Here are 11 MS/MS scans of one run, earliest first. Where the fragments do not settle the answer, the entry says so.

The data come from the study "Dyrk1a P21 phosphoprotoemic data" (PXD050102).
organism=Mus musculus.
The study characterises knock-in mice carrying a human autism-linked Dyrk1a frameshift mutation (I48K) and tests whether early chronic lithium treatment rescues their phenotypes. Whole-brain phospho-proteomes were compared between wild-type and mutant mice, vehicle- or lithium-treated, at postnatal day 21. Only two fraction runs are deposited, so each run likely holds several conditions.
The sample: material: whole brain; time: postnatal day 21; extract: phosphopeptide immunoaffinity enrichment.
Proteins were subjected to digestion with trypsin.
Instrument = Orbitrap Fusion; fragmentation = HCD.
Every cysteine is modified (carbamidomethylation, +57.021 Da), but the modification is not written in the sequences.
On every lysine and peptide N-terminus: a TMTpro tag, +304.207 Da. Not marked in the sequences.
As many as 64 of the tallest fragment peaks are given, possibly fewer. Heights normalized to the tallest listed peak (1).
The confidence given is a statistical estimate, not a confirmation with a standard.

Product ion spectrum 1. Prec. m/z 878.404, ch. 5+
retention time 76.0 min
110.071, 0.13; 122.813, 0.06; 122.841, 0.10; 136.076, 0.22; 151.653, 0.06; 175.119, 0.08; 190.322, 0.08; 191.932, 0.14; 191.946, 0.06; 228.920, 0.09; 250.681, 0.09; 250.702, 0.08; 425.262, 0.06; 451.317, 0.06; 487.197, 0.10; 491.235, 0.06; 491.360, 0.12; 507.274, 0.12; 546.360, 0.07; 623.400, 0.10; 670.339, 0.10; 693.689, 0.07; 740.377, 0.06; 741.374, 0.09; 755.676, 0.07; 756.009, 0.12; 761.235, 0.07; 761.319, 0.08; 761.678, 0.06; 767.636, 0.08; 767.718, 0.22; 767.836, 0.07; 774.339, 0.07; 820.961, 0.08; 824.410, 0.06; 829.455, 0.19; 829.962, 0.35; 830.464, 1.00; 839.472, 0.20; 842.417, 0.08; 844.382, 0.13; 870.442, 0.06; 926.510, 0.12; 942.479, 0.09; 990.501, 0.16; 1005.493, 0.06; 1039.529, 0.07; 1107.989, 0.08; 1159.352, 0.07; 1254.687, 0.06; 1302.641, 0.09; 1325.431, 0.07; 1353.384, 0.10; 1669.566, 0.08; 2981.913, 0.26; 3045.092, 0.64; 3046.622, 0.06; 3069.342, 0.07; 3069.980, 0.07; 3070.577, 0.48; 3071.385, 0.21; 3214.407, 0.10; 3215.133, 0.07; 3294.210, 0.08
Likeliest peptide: SDYATYSNSNHAAPSSNAS[Phospho]PPEGFASHSLQTSDVVIHR picked at isotope +2
Probability correct: 25%
Competing matches: SDYATYS[Phospho]NSNHAAPSSNASPPEGFASHSLQTSDVVIHR picked at isotope +2 (10%); SDYATYSNS[Phospho]NHAAPSSNASPPEGFASHSLQTSDVVIHR picked at isotope +2 (10%); SDYATYSNSNHAAPS[Phospho]SNASPPEGFASHSLQTSDVVIHR picked at isotope +2 (10%)
Too few site-determining ions to place the modification firmly.
What each peak is (first sequence): 136.076 (Imm-Y) | 990.501 (y18++) | 110.071 (Imm-H) | 926.510 (y8) | 507.274 (b2) | 623.400 (y5) | 670.339 (b3) | 741.374 (b4) | 175.119 (y1) | 842.417 (b5) | 824.410 (b5-H2O) | 1005.493 (b6) | 1254.687 (y11) | 425.262 (y3)

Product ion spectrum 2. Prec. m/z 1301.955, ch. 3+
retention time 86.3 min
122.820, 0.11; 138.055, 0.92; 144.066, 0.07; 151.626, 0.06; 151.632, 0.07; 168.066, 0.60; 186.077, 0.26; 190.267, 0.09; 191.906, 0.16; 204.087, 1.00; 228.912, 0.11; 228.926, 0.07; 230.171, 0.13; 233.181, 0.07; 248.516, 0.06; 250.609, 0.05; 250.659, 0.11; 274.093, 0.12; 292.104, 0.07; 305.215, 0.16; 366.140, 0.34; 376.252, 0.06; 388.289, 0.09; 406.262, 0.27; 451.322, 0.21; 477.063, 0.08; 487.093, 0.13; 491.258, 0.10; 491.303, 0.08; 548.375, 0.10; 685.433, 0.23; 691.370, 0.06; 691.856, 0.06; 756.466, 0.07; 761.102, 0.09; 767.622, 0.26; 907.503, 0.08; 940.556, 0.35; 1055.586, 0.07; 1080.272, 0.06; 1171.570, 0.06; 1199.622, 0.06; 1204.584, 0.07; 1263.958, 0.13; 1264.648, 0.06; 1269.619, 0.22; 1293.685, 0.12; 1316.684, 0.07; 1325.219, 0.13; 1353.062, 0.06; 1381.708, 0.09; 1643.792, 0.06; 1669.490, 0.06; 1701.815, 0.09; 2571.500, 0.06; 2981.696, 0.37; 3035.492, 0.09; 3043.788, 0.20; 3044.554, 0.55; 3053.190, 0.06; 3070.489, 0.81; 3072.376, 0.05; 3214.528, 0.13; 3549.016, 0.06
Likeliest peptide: TPS[Phospho]ELHNDNFSLSTIAEGSHPNDDPSAPHK picked at isotope +1
Probability correct: 25%
Competing matches: TPSELHNDNFS[Phospho]LSTIAEGSHPNDDPSAPHK picked at isotope +1 (10%); TPS[Phospho]ELHN[Deamidated]DNFSLSTIAEGSHPNDDPSAPHK (5%); TPSELHNDNFSLS[Phospho]TIAEGSHPNDDPSAPHK picked at isotope +1 (5%)
What each peak is (first sequence): 940.556 (y6) | 406.262 (b1) | 685.433 (y3) | 451.322 (y1) | 305.215 (tag ion) | 1381.708 (y10) | 1055.586 (y7) | 756.466 (y4)

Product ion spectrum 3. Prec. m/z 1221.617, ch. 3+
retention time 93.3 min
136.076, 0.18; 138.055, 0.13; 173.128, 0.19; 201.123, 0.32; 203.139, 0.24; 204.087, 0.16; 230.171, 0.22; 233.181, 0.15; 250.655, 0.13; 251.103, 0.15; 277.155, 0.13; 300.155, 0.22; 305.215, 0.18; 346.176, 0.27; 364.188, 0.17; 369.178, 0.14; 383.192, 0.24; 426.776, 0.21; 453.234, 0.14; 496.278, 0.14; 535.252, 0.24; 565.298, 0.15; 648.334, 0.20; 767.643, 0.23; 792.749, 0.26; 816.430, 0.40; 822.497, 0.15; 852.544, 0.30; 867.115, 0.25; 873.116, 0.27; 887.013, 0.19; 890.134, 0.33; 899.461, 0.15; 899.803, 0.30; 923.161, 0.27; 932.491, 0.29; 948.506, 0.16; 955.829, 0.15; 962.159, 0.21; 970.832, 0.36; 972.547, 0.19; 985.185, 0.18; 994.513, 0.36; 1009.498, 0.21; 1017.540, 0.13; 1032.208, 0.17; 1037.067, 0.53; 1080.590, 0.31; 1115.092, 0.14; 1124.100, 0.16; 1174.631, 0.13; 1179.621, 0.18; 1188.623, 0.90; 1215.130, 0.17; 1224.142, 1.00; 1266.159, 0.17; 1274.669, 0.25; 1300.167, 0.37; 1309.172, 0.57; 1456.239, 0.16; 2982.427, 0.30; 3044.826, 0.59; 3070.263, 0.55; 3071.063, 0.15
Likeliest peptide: KDKEETEGNESSEATS[Phospho]PVN[Deamidated]AIYSLA
Probability correct: 85%
Competing matches: KDKEETEGNESSEATS[Phospho]PVNAIYSLA picked at isotope +1 (5%)
Either deamidation, or the instrument picked a heavier isotope.
What each peak is (first sequence): 1224.142 (b14++) | 1188.623 (b13++) | 1309.172 (b16-H3PO4++) | 1037.067 (b10++) | 1080.590 (b11++) | 852.544 (b2) | 346.176 (internal IYS-H2O) | 1274.669 (b15++) | 383.192 (internal PVN[Deamidated]A) | 203.139 (y2) | 300.155 (internal N[Deamidated]AI) | 426.776 (b2++) | 887.013 (b7++) | 972.547 (b9++) | 136.076 (Imm-Y) | 305.215 (tag ion) | 1179.621 (b13-H2O++) | 1266.159 (b15-NH3++) | 1215.130 (b14-H2O++) | 364.188 (internal IYS) | 948.506 (y9) | 1124.100 (b12++) | 822.497 (b6++) | 453.234 (y4) | 496.278 (internal PVN[Deamidated]AI) | 1115.092 (b12-H2O++)

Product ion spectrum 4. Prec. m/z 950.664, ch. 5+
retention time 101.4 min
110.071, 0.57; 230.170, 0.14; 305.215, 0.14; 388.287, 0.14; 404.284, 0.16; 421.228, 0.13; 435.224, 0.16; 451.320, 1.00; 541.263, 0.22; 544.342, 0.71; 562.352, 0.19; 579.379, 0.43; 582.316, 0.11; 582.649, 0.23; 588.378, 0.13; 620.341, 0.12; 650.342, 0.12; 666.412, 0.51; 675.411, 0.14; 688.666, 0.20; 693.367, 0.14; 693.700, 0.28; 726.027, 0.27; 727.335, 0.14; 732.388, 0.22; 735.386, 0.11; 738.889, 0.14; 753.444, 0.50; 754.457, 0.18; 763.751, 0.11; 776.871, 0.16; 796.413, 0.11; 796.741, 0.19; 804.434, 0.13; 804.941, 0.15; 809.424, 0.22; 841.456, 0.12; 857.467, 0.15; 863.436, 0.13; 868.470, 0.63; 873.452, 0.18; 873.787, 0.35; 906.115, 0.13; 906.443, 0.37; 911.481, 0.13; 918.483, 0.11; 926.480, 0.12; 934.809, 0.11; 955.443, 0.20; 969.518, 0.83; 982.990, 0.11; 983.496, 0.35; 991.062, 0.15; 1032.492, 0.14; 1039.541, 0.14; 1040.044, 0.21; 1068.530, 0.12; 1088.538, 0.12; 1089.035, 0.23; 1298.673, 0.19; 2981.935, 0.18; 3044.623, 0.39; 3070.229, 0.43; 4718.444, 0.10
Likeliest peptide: QSPDHPTLGASVLHITENGPTEVDYS[Phospho]PSDIQDSSLSHK picked at isotope +2
Probability correct: 25%
Competing matches: QSPDHPTLGASVLHITENGPTEVDY[Phospho]SPSDIQDSSLSHK picked at isotope +2 (10%); QSPDHPTLGAS[Phospho]VLHITENGPTEVDYSPSDIQDSSLSHK picked at isotope +2 (5%); QSPDHPT[Phospho]LGASVLHITENGPTEVDYSPSDIQDSSLSHK picked at isotope +2 (5%)
Too few site-determining ions to place the modification firmly.
What each peak is (first sequence): 451.320 (y1) | 110.071 (Imm-H) | 983.496 (y15-H3PO4++ isotope) | 582.649 (b14+++ isotope) | 809.424 (y12++) | 732.388 (b4) | 435.224 (b5++) | 804.941 (b13++ isotope) | 738.889 (b12-H2O++) | 675.411 (y3) | 305.215 (tag ion) | 588.378 (y2) | 804.434 (b13++) | 582.316 (b14+++) | 982.990 (y15-H3PO4++)

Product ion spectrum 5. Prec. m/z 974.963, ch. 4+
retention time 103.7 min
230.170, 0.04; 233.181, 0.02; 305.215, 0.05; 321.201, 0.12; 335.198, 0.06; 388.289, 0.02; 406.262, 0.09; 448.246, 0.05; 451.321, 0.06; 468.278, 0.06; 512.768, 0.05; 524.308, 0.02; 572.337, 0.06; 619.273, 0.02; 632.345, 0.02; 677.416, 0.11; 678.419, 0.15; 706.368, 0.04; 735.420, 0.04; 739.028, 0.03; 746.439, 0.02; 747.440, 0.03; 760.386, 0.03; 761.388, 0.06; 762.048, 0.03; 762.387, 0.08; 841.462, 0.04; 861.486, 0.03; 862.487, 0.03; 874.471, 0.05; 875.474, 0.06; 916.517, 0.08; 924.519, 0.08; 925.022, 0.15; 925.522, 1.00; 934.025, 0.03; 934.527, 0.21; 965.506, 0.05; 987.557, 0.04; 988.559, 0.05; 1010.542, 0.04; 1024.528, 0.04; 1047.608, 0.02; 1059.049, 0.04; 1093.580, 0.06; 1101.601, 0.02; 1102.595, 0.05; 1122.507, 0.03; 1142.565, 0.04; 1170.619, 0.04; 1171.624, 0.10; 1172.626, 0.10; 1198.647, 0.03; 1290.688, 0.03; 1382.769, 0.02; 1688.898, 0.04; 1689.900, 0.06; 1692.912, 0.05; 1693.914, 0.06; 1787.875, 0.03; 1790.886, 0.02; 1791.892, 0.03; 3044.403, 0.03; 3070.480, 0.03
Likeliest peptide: TPS[Phospho]PPEEPSPLPS[Phospho]PTAS[Phospho]PNHTLAPASPAPVRPR
Probability correct: 25%
Competing matches: TPS[Phospho]PPEEPS[Phospho]PLPSPTAS[Phospho]PNHTLAPASPAPVRPR (25%)
Too few site-determining ions to place the modification firmly.
What each peak is (first sequence): 406.262 (b1) | 572.337 (b3-H3PO4) | 875.474 (y17-H3PO4++) | 305.215 (tag ion) | 706.368 (y20+++) | 735.420 (y14++) | 1024.528 (b7-H3PO4) | 1059.049 (y20++) | 862.487 (y8-NH3) | 1122.507 (b7) | 1047.608 (y10) | 524.308 (y10++)

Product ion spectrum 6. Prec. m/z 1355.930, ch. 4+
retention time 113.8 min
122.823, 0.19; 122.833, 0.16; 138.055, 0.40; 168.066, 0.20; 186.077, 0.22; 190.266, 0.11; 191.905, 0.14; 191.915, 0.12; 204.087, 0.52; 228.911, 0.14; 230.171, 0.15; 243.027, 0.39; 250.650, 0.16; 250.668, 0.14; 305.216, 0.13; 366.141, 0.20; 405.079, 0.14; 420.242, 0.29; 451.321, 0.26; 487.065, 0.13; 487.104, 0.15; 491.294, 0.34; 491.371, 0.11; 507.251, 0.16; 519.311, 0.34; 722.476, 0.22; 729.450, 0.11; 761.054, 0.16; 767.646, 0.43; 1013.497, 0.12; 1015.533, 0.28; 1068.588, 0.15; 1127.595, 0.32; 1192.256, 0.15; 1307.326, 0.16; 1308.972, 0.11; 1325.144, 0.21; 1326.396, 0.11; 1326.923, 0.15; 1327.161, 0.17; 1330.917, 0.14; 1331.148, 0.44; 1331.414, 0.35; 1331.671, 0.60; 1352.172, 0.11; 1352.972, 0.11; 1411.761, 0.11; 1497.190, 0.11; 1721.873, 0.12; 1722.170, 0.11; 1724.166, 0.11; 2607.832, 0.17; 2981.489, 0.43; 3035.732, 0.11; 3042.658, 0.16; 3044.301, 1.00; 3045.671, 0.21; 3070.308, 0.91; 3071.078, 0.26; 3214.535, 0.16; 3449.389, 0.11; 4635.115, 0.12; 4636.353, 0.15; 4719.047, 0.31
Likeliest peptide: DVPLGPEDPKEEDGSFDY[Phospho]SDEDNKPLQGSQTSLDGTIK picked at isotope +1
Probability correct: 30%
Competing matches: DVPLGPEDPKEEDGSFDYSDEDNKPLQGSQTS[Phospho]LDGTIK picked at isotope +1 (10%)
Too few site-determining ions to place the modification firmly.
What each peak is (first sequence): 519.311 (b2) | 1127.595 (b8) | 420.242 (b1) | 1015.533 (b13++) | 451.321 (y1) | 722.476 (y4) | 305.216 (tag ion) | 729.450 (b4)

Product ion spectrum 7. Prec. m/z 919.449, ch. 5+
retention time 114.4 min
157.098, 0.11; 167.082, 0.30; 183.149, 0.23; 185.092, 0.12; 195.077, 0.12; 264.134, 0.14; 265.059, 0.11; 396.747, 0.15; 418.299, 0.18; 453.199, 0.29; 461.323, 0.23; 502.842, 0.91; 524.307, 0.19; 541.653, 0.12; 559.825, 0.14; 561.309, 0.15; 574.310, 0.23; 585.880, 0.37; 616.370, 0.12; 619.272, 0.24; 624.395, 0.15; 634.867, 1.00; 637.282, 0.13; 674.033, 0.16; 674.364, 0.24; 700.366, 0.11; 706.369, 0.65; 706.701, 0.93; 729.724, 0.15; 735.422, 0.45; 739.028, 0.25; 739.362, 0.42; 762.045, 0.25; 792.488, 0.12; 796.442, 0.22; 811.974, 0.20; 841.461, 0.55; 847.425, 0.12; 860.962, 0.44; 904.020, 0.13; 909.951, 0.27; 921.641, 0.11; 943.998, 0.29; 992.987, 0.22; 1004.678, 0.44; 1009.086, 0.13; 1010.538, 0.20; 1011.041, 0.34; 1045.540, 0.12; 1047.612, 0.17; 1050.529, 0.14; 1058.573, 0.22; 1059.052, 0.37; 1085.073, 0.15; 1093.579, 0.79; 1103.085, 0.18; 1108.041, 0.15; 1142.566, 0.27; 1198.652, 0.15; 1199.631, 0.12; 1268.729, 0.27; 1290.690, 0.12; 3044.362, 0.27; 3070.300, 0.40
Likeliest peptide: IAKT[Phospho]PS[Phospho]PPEEPSPLPS[Phospho]PTAS[Phospho]PNHTLAPASPAPVRPR
Probability correct: 30%
Competing matches: IAKT[Phospho]PS[Phospho]PPEEPS[Phospho]PLPSPTAS[Phospho]PNHTLAPASPAPVRPR (25%); IAKT[Phospho]PS[Phospho]PPEEPS[Phospho]PLPS[Phospho]PTASPNHTLAPASPAPVRPR (20%)
Too few site-determining ions to place the modification firmly.
What each peak is (first sequence): 634.867 (b6-H3PO4++) | 706.701 (y20+++ isotope) | 502.842 (b4-H3PO4++) | 706.369 (y20+++) | 735.422 (y14++) | 860.962 (b10-H3PO4++) | 1004.678 (b4-H3PO4) | 167.082 (internal PS-H2O) | 453.199 (internal PPEE) | 1268.729 (b6-H3PO4) | 909.951 (b10++) | 461.323 (b3++) | 796.442 (b9-H3PO4++) | 992.987 (b12-H2O++) | 524.307 (y10++) | 418.299 (b1) | 1047.612 (y10) | 624.395 (y5) | 396.747 (y7++) | 559.825 (y11++) | 1050.529 (b13++) | 637.282 (internal PPEEPS) | 185.092 (internal PS) | 792.488 (y7) | 616.370 (y12++) | 157.098 (internal PS-CO) | 265.059 (internal PS[Phospho]) | 921.641 (b3)

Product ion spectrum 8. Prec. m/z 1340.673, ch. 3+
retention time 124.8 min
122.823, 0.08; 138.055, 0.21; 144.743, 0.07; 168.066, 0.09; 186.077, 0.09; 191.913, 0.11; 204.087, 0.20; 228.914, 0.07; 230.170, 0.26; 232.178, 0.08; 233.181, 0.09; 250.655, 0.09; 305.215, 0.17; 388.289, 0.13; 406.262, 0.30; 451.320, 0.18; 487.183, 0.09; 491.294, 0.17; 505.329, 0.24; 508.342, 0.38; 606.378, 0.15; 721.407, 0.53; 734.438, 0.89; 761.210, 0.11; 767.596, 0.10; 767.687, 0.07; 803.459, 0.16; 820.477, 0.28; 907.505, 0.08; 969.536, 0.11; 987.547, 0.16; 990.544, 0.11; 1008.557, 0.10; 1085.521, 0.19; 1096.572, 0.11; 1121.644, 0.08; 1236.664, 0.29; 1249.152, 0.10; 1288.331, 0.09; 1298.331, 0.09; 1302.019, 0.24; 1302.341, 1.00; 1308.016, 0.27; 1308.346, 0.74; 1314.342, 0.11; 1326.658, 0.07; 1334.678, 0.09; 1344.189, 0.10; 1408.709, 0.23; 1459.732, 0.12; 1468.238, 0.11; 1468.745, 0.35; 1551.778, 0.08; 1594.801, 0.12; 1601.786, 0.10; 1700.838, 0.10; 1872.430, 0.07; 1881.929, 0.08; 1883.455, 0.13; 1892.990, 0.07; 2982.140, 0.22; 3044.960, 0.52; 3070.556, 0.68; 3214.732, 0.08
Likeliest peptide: TVTDVSTIDGN[Deamidated]AAELVSGRPLSDTTEPS[Phospho]SPEGK
Probability correct: 85%
What each peak is: 734.438 (y4) | 1308.346 (parent-H3PO4+++ isotope) | 721.407 (b4) | 508.342 (y2) | 1468.745 (b26++ isotope) | 406.262 (b1) | 1236.664 (b9) | 820.477 (b5) | 1308.016 (parent-H3PO4+++) | 505.329 (b2) | 1408.709 (b11) | 1085.521 (y7) | 451.320 (y1) | 305.215 (tag ion) | 803.459 (y5-H2O) | 987.547 (y7-H3PO4) | 606.378 (b3) | 1459.732 (b26-NH3++) | 1594.801 (b29-H3PO4++) | 1096.572 (b19++) | 1468.238 (b26++) | 990.544 (b7-H2O) | 1344.189 (b24-H2O++) | 1008.557 (b7) | 907.505 (b6) | 1121.644 (b8) | 1551.778 (y28-H3PO4++)

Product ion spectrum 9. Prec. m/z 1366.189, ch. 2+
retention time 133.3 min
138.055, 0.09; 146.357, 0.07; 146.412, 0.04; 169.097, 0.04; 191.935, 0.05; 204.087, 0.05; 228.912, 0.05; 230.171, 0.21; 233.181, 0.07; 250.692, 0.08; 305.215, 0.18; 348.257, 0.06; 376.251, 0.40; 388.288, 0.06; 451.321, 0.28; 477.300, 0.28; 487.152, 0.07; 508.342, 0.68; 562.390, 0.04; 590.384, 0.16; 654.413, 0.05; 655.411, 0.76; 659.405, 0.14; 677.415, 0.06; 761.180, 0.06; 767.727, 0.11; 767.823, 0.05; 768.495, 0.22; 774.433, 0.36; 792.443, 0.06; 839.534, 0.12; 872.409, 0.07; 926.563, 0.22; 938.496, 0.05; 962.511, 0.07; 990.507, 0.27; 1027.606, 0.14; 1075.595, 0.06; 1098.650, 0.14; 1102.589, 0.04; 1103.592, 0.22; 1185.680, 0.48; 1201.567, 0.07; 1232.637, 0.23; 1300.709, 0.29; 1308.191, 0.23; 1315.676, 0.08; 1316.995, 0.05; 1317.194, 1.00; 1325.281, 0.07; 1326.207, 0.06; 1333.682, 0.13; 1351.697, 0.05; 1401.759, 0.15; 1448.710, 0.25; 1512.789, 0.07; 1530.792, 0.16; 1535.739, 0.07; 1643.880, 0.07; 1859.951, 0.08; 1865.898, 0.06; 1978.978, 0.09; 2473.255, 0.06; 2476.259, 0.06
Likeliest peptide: ATLSDSEIET[Phospho]N[Deamidated]SATSAIFGK
Probability correct: 70%
Competing matches: ATLSDS[Phospho]EIETNSATSAIFGK picked at isotope +1 (15%)
What each peak is (first sequence): 1317.194 (parent-H3PO4++) | 655.411 (y3) | 508.342 (y2) | 1185.680 (y9) | 376.251 (b1) | 774.433 (b5-H2O) | 1300.709 (y10) | 451.321 (y1) | 477.300 (b2) | 990.507 (b7-H2O) | 1448.710 (b11-H3PO4) | 1232.637 (b9-H2O) | 1103.592 (b8-H2O) | 926.563 (y6) | 768.495 (y4) | 305.215 (tag ion) | 590.384 (b3) | 1098.650 (y8) | 1027.606 (y7) | 659.405 (b4-H2O) | 1333.682 (b10-H3PO4) | 839.534 (y5) | 1978.978 (b17-H3PO4) | 1535.739 (b12-H3PO4) | 1512.789 (y12-H3PO4) | 792.443 (b5) | 677.415 (b4) | 1865.898 (b16-H3PO4) | 348.257 (a1) | 562.390 (a3)

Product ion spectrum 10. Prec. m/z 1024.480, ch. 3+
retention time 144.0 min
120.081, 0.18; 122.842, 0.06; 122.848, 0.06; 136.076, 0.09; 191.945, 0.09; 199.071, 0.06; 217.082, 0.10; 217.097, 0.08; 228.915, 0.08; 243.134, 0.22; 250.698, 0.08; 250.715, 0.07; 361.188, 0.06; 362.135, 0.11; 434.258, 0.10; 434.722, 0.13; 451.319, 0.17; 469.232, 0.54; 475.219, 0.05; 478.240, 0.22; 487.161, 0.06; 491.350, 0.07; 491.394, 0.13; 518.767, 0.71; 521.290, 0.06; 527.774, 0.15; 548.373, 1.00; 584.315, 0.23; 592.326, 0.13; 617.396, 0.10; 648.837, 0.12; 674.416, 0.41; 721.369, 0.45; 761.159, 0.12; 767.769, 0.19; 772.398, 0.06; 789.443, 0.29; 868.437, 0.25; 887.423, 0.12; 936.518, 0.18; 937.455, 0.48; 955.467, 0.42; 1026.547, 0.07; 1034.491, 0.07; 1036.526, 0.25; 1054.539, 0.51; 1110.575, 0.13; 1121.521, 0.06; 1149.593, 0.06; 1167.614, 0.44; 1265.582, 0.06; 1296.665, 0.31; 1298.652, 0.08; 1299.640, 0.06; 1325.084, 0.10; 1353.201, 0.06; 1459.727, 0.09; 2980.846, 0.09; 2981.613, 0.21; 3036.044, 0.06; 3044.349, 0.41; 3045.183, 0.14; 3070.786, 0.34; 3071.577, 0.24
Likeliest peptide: ESAEFSVLEYSEMGSSFN[Deamidated]GS[Phospho]PK
Probability correct: 90%
What each peak is: 548.373 (y2) | 1054.539 (b7) | 937.455 (b6-H2O) | 721.369 (b4) | 1167.614 (b8) | 955.467 (b6) | 674.416 (y4-H3PO4) | 1296.665 (b9) | 789.443 (y5-H3PO4) | 868.437 (b5) | 1036.526 (b7-H2O) | 243.134 (internal LE) | 120.081 (Imm-F) | 936.518 (y6-H3PO4) | 451.319 (y1) | 1110.575 (y8-H3PO4) | 592.326 (b3) | 887.423 (y5) | 434.258 (b1) | 617.396 (y3-H3PO4) | 217.082 (internal SE) | 136.076 (Imm-Y) | 1459.727 (b10) | 1298.652 (y10-H3PO4) | 1034.491 (y6) | 1026.547 (a7) | 772.398 (y4) | 199.071 (internal SE-H2O) | 1265.582 (y9) | 521.290 (b2) | 1121.521 (y7)

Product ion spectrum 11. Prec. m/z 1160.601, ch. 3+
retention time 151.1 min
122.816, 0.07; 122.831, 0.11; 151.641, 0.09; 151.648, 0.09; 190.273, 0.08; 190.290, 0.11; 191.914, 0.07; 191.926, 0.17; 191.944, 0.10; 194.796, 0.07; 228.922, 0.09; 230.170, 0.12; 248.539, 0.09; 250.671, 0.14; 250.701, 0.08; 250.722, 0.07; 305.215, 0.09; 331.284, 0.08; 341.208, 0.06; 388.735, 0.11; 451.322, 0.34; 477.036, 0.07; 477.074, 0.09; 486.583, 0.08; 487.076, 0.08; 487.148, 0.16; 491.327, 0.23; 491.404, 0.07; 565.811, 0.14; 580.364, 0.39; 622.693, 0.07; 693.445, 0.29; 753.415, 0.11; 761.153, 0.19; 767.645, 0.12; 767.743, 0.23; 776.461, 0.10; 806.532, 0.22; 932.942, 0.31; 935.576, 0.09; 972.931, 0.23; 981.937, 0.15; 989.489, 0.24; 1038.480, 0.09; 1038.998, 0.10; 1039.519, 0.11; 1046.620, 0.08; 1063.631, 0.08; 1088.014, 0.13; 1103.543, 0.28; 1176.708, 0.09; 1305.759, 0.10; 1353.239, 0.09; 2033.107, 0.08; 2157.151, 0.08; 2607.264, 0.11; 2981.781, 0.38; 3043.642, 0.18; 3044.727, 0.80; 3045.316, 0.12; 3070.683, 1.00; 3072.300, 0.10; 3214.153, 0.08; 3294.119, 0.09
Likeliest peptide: RLS[Phospho]N[Deamidated]GSIDSTDDTSQIVELQELLEK
Probability correct: 90%
What each peak is: 580.364 (y2) | 451.322 (y1) | 932.942 (b15-H3PO4++) | 693.445 (y3) | 1103.543 (b18-H3PO4++) | 989.489 (b16-H3PO4++) | 972.931 (b15-H2O++) | 806.532 (y4) | 981.937 (b15++) | 565.811 (b8-H3PO4++) | 1088.014 (b17++) | 1305.759 (y8) | 305.215 (tag ion) | 1038.480 (b16++) | 935.576 (y5) | 1176.708 (y7) | 1063.631 (y6)